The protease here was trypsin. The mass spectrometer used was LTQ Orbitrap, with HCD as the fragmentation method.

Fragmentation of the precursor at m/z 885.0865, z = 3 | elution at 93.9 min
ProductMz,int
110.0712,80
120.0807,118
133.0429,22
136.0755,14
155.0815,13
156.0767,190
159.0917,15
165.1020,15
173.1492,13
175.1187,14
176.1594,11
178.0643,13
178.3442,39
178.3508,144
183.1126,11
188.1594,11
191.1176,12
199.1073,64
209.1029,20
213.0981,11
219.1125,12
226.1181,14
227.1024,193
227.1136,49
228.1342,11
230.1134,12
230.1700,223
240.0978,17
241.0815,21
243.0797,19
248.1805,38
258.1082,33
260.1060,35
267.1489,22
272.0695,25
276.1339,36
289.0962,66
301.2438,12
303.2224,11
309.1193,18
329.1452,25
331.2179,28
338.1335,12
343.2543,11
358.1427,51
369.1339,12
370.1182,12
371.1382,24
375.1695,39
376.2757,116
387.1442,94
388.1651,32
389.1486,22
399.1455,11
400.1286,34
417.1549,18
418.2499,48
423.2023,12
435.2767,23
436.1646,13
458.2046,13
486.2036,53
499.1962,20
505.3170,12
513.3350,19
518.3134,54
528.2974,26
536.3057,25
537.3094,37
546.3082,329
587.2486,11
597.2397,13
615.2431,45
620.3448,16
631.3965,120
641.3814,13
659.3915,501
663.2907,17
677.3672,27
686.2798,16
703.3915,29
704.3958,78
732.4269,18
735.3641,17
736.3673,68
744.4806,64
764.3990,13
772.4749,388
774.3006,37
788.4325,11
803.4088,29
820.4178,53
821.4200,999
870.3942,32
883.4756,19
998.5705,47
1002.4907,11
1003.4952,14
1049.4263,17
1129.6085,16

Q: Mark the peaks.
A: 659.3915 b4, 772.4749 b5, 546.3082 b3, 230.1700 cleaved tag, 156.0767 y1, 631.3965 a4, 120.0807 F immonium, 387.1442 y3, 110.0712 H immonium, 744.4806 a5, 518.3134 a3, 486.2036 internal PEMQ, 358.1427 internal PEM, 227.1136 y2, 418.2499 b2, 998.5705 b7, 615.2431 internal PEMQE, 774.3006 y6, 388.1651 internal C(cam)QV, 331.2179 b1, 528.2974 b3-H2O, 329.1452 internal QEA, 371.1382 internal EMQ-H2O, 133.0429 C(cam) immonium, 389.1486 internal EMQ, 209.1029 y2-H2O, 417.1549 internal QC(cam)Q, 1049.4263 y8, 686.2798 internal PEMQEA, 1129.6085 b8, 436.1646 internal FQC(cam), 597.2397 y5-NH3, 641.3814 b4-H2O, 369.1339 y3-H2O, 423.2023 internal FFQ, 303.2224 a1

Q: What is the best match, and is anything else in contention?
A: {"(tmt)-TSQLIPEMQEAFFQC(cam)QVC(cam)AH": "secure, 99%"}

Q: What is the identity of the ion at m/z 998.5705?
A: m/z 998.5705: b7, the first 7 residues (TSQLIPE), charge 1+.